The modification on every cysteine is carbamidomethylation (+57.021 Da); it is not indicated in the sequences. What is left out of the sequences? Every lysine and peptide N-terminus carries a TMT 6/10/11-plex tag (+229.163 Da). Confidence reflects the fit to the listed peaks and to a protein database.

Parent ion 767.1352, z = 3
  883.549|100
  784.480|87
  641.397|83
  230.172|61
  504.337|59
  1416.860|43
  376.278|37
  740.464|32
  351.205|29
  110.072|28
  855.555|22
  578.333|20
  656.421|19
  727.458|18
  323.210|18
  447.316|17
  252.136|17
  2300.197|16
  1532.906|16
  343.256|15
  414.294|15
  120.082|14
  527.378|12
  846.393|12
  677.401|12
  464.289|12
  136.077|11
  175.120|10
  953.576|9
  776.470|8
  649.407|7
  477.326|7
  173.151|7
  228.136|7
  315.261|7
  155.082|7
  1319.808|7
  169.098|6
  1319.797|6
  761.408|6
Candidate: LALEAGVPPGVLNVVHGAK
Conf.: firm
Next best: none in contention
PTMs: only the fixed ones | Formula: C100[13C]8H181N25[15N]2O27 | Explained intensity: 83% | Bonds covered: 14 of 18 | Protein match: methylmalonate-semialdehyde dehydrogenase (CoA acylating) (mmsA3, Q0K1Z2) | Residues: 198-216 | Species: Cupriavidus necator
Fragment assignments: {"immonium H": 110.07, "PG internal": 155.08, "LN internal": 228.14, "whole tag": 230.17, "PPG internal": 252.14, "a1": 315.26, "b1": 343.26, "GVPP internal": 351.21, "y1": 376.28, "b2": 414.29, "y2": 447.32, "PPGVL internal": 464.29, "y3": 504.34, "b3": 527.38, "PPGVLN internal": 578.33, "y4": 641.40, "b4": 656.42, "b5": 727.46, "y5": 740.46, "b6": 784.48, "a7": 855.56, "b7": 883.55, "y7": 953.58, "y11": 1319.80, "y12": 1416.86}

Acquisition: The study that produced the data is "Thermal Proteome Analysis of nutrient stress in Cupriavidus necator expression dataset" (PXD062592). Taxon: Cupriavidus necator H16. Sample details: strain: H16; material: cells. Cleavage enzyme: trypsin. Measured on Q Exactive. Fragment m/z values are singly charged equivalents where a charge could be assigned, and as recorded otherwise.